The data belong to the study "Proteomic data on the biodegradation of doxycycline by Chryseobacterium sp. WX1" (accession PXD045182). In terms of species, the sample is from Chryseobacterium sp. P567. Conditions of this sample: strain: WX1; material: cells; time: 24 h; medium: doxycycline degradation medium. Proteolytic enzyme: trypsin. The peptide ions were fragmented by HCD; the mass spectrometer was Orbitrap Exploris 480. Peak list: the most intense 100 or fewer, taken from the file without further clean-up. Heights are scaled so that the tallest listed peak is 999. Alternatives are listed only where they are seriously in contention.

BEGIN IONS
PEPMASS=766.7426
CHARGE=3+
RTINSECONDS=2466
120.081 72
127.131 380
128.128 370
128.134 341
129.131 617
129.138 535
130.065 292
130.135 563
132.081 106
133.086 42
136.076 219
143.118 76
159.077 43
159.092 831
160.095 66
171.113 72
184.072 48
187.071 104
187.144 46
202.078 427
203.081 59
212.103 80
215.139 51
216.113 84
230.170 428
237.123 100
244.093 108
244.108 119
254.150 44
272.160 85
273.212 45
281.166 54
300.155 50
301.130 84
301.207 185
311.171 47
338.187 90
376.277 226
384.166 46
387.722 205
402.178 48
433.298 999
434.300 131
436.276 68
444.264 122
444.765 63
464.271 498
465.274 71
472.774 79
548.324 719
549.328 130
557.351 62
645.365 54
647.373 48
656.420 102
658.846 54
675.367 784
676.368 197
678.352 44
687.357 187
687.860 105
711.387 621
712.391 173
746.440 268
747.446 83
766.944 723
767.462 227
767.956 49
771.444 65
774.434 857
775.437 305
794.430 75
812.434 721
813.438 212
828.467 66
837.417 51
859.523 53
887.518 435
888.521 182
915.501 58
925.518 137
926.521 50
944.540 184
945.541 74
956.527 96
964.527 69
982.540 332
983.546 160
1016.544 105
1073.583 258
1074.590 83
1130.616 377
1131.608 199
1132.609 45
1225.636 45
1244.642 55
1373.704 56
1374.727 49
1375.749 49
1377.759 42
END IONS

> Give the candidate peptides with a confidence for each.
(tmt)-AYPNVLGEGWGLTYDGK(tmt)
Confidence in the match: very strong, 99%

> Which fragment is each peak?
reporter ion (127.131); reporter ion (128.128); reporter ion (128.134); reporter ion (129.131); reporter ion (129.138); reporter ion (130.135); Y immonium (136.076); int LG-CO (143.118); int GE-CO (159.077); W immonium (159.092); W immonium+i (160.095); int LG (171.113); int GE (187.071); int LT-CO (187.144); int PN (212.103); int LT (215.139); int GW-CO (216.113); cleaved tag (230.170); int GEG (244.093); int GW (244.108); int GLT-H2O (254.150); int GLT (272.160); a1 (273.212); int LGE (300.155); int GWG (301.130); b1 (301.207); int PNV (311.171); y1 (376.277); y2 (433.298); y2+i (434.300); a2 (436.276); b2 (464.271); b2+i (465.274); y3 (548.324); y3+i (549.328); a4 (647.373); b4 (675.367); b4+i (676.368); y4 (711.387); y4+i (712.391); a5 (746.440); a5+i (747.446); b5 (774.434); b5+i (775.437); y5-H2O (794.430); y5 (812.434); y5+i (813.438); a6 (859.523); b6 (887.518); b6+i (888.521); y6 (925.518); y6+i (926.521); b7 (944.540); b7+i (945.541); y7-H2O (964.527); y7 (982.540); y7+i (983.546); b8 (1073.583); b8+i (1074.590); y9 (1225.636); b11 (1373.704)

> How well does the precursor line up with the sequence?
The error is -1.7 ppm, given a calculated m/z of 766.7439.

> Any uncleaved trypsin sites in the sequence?
Zero.